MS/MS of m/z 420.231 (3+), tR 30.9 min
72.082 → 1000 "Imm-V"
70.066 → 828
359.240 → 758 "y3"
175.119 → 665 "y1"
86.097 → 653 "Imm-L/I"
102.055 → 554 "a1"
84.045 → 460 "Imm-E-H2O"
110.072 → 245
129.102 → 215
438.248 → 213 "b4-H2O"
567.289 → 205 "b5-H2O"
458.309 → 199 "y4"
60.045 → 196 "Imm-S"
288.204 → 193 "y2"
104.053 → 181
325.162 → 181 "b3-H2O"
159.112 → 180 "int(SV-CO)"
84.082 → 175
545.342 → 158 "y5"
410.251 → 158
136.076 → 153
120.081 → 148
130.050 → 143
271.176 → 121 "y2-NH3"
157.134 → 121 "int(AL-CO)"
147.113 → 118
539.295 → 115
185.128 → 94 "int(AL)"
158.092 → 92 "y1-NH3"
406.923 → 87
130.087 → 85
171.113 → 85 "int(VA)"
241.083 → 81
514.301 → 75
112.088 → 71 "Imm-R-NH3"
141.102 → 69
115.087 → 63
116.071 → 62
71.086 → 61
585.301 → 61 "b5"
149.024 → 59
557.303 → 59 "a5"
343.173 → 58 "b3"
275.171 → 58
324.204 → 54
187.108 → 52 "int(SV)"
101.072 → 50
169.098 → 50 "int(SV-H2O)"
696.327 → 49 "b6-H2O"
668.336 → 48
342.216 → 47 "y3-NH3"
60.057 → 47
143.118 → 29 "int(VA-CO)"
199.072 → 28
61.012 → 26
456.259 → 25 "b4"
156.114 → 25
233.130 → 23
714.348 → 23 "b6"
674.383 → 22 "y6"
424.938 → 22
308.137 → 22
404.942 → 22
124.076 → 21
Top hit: EGRLEESVALR
Match confidence: high
Formula: C52H91N17O19; Intensity explained: 65%; Bonds covered: 8 of 10; From protein: Serine/threonine-protein phosphatase (PPP3CA, A0ABI7YKJ5); Protein positions: 53-63; Species: Felis catus; Observed mass: 1257.671 Da; Order taken from the database: E1-R3

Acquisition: Organism of origin: Felis catus. Experimental condition: material: brain tissue; health: healthy. The sample was digested using trypsin. Acquisition: HCD on Q Exactive HF.